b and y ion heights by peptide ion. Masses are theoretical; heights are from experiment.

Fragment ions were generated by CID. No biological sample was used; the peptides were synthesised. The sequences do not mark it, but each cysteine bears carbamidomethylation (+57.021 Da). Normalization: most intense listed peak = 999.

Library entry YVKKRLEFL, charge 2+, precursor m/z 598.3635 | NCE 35
263.139=90 b2+
279.170=120 y2+
338.219=4 b5++
339.203=12 y5++
391.234=19 b3+
408.213=1 y3+
459.282=343 b7++
467.298=999 y7++
516.832=191 y8++
519.329=133 b4+
521.297=17 y4+
532.816=803 b8++
675.430=84 b5+
677.398=233 y5+
788.514=55 b6+
805.493=487 y6+
917.557=143 b7+
933.588=508 y7+
1032.656=10 y8+
1064.625=5 b8+

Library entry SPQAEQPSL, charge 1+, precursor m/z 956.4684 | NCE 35
313.151=16 b3+
316.187=35 y3+
384.188=60 b4+
444.245=61 y4+
513.230=151 b5+
573.288=10 y5+
641.289=999 b6+
644.325=22 y6+
738.342=36 b7+
772.384=41 y7+
825.374=83 b8+
869.436=8 y8+

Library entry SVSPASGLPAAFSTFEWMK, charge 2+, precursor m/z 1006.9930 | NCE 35
371.193=3 b4+
442.230=9 b5+
464.233=21 y3+
529.262=13 b6+
586.283=12 b7+
593.275=19 y4+
609.287=3 y10++
657.813=16 y11++
699.367=98 b8+
714.355=5 y12++
740.344=27 y5+
786.382=19 y14++
796.420=8 b9+
841.391=31 y6+
867.457=20 b10+
870.427=522 y16++
913.943=291 y17++
928.423=99 y7+
938.494=37 b11+
963.477=23 y18++
1075.492=97 y8+
1085.563=39 b12+
1146.529=66 y9+
1172.595=21 b13+
1217.566=19 y10+
1273.642=14 b14+
1314.619=999 y11+
1420.711=12 b15+
1427.703=41 y12+
1484.724=90 y13+
1549.753=20 b16+
1571.756=61 y14+
1642.793=7 y15+
1735.833=15 b17+
1739.846=15 y16+
1826.878=4 y17+
1866.873=15 b18+

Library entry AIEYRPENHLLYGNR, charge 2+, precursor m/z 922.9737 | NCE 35
289.162=2 y2+
314.171=8 b3+
346.183=14 y3+
436.741=1 y7++
477.234=8 b4+
487.241=1 b8++
493.762=3 y8++
509.247=34 y4+
555.770=47 b9++
558.283=2 y9++
606.810=36 y10++
612.312=52 b10++
622.331=40 y5+
633.336=110 b5+
668.854=56 b11++
684.860=20 y11++
730.388=10 b6+
735.415=42 y6+
750.386=28 b12++
766.392=999 y12++
778.896=9 b13++
830.913=42 y13++
835.918=24 b14++
859.431=168 b7+
872.474=55 y7+
887.455=13 y14++
973.474=54 b8+
986.517=202 y8+
1110.533=45 b9+
1115.559=11 y9+
1212.612=388 y10+
1223.617=63 b10+
1336.701=85 b11+
1368.713=1 y11+
1499.764=27 b12+
1556.786=9 b13+
1670.828=62 b14+

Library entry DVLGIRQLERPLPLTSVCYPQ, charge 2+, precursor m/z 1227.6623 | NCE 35
385.208=14 b4+
407.193=22 y3+
498.292=18 b5+
567.223=14 y4+
639.370=7 b11++
654.393=73 b6+
666.292=11 y5+
695.912=9 b12++
744.438=10 b13++
780.398=20 y13++
782.452=40 b7+
800.980=33 b14++
851.504=44 b15++
854.371=12 y7+
895.020=30 b16++
895.536=100 b8+
944.554=59 b17++
967.455=32 y8+
1024.570=687 b18++
1024.579=687 b9+
1035.562=39 y17++
1064.508=150 y9+
1106.101=329 b19++
1120.615=124 y19++
1154.628=341 b20++
1170.149=999 y20++
1177.592=14 y10+
1180.680=88 b10+
1274.645=42 y11+
1277.732=6 b11+
1390.817=32 b12+
1430.746=466 y12+
1487.869=6 b13+
1559.789=41 y13+
1600.953=4 b14+
1672.873=41 y14+
1702.001=3 b15+
1789.033=2 b16+
1800.931=53 y15+
1888.101=7 b17+
1957.032=5 y16+

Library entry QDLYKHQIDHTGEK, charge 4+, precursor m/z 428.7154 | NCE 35
147.113=80 y1+
217.616=143 y4++
244.093=50 b2+
262.470=7 b6+++
267.136=8 y7+++
276.155=9 y2+
286.145=208 y5++
309.823=13 y8+++
324.671=11 b5++
333.177=178 y3+
343.659=68 y6++
355.509=999 y9+++
357.177=47 b3+
381.193=7 b9+++
393.201=60 b6++
398.207=137 y10+++
400.201=132 y7++
434.225=233 y4+
452.562=238 y11+++
460.562=26 b11+++
464.230=117 y8++
479.569=9 b12+++
490.256=621 y12+++
513.772=9 b8++
520.240=47 b4+
528.599=252 y13+++
532.760=425 y9++
571.283=124 y5+
571.285=124 b9++
596.807=34 y10++
639.815=28 b10++
648.335=19 b5+
678.339=15 y11++
686.310=37 y6+
785.394=8 b6+
799.394=13 y7+
927.453=4 y8+
1026.537=1 b8+

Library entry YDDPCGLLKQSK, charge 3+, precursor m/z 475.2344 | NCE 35
147.113=12 y1+
234.145=36 y2+
245.653=2 y4++
279.098=278 b2+
302.195=8 y5++
358.737=5 y6++
362.203=10 y3+
387.248=21 y7++
394.124=165 b3+
467.263=80 y8++
490.298=12 y4+
491.177=4 b4+
515.789=999 y9++
531.750=2 b9++
573.303=845 y10++
595.779=2 b10++
603.382=52 y5+
630.816=741 y11++
639.295=7 b11++
651.208=3 b5+
708.229=12 b6+
716.466=2 y6+
773.488=8 y7+
821.313=7 b7+
933.519=2 y8+
934.398=2 b8+
1062.492=1 b9+

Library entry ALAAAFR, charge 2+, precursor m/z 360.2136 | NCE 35
175.119=18 y1+
185.128=489 b2+
256.166=165 b3+
268.153=55 y5++
322.187=91 y2+
324.695=42 y6++
327.203=110 b4+
393.224=206 y3+
398.240=48 b5+
464.262=280 y4+
535.299=999 y5+
545.308=8 b6+
648.383=4 y6+

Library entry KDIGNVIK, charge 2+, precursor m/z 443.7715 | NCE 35
147.113=87 y1+
237.158=1 y4++
244.129=44 b2+
260.197=51 y2+
264.642=1 b5++
265.668=1 y5++
314.177=6 b6++
322.211=10 y6++
357.213=43 b3+
359.265=24 y3+
370.719=6 b7++
379.724=67 y7++
414.235=6 b4+
473.308=16 y4+
528.278=17 b5+
530.330=177 y5+
627.346=122 b6+
643.414=378 y6+
740.430=237 b7+
758.441=999 y7+